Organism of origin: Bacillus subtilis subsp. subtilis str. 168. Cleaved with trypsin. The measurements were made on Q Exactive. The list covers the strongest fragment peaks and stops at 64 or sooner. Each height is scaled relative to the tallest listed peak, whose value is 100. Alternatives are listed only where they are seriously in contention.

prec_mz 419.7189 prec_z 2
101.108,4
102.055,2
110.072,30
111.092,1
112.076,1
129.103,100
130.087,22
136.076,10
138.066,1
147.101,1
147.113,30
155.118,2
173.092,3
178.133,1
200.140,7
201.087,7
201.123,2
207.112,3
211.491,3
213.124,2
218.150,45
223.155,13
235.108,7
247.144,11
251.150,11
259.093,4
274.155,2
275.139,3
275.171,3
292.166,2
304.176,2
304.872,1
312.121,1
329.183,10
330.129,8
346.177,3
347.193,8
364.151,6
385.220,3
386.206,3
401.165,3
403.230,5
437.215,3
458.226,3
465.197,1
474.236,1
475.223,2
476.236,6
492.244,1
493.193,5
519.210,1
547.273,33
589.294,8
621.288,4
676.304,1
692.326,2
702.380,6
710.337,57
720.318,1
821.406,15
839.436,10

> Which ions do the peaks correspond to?
  147.113 y1 +K
  218.150 y2 +A
  347.193 y3 +E
  476.236 y4 +E
  547.273 y5 +A
  710.337 y6 +Y
  292.166 b2 +KY
  492.244 b4 +AE
  621.288 b5 +E
  692.326 b6 +A
  129.103 y1-H2O
  130.087 y1-NH3
  200.140 y2-H2O
  201.123 y2-NH3
  329.183 y3-H2O
  458.226 y4-H2O
  274.155 b2-H2O
  275.139 b2-NH3
  346.177 b3-NH3
  474.236 b4-H2O
  475.223 b4-NH3
  101.108 a1
  173.092 internal-AE-CO
  201.087 internal-AE
  207.112 internal-YA-CO
  235.108 internal-YA
  259.093 internal-EE
  312.121 internal-AEE-H2O
  330.129 internal-AEE
  364.151 internal-YAE
  401.165 internal-AEEA
  493.193 internal-YAEE
  102.055 Imm-E
  136.076 Imm-Y

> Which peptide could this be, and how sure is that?
* KYAEEAK	99%